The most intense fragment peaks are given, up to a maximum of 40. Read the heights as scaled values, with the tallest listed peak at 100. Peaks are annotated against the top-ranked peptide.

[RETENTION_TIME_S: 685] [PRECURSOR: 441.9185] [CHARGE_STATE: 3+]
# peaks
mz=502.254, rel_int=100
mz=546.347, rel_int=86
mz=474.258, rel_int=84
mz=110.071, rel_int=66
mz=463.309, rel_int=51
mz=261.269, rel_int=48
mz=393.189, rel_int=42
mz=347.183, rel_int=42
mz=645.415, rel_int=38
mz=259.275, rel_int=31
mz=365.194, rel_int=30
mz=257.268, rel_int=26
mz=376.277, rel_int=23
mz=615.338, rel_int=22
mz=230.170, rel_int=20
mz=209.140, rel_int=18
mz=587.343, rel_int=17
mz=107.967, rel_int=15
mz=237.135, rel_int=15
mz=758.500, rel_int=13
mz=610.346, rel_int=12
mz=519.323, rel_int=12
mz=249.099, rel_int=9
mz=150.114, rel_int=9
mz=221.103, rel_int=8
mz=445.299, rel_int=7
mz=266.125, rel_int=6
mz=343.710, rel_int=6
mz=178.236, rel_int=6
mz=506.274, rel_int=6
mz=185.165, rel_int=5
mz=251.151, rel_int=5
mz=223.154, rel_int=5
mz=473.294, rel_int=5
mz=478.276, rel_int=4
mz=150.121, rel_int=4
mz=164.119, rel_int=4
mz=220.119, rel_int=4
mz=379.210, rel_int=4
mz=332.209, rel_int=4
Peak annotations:
- 110.071: Imm-H
- 209.140: a2
- 223.154: y2-H2O++
- 230.170: tag ion
- 237.135: b2
- 251.151: HL internal
- 266.125: QH internal
- 347.183: b3-H2O
- 365.194: b3
- 376.277: y1
- 379.210: QHL internal
- 445.299: y2-H2O
- 463.309: y2
- 474.258: a4
- 478.276: VQHL internal
- 502.254: b4
- 546.347: y3-CH4SO
- 587.343: a5
- 610.346: y3
- 615.338: b5
- 645.415: y4-CH4SO
- 758.500: y5-CH4SO
Ranked matches:
- HVQHLVM(ox)SK(tmt) (99%)
Chemical formula: C55[13C]4H99N16[15N]O15S
Error: +0.4 ppm
Bonds covered: 7 of 8
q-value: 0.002
Protein: Sporulation protein YpeB (ypeB, P38490)
Species: Bacillus subtilis
Precursor neutral mass: 1322.734 Da
Residues whose order the peaks leave open: H1-V2

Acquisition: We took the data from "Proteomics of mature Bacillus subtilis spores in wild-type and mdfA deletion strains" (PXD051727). Species sampled: Bacillus subtilis PY79. Conditions of this sample: strain: PY79; material: mature spores; extract: high pH reversed-phase peptide fraction; fraction: 4. Proteins were cut into peptides with trypsin. Spectra from Orbitrap Fusion.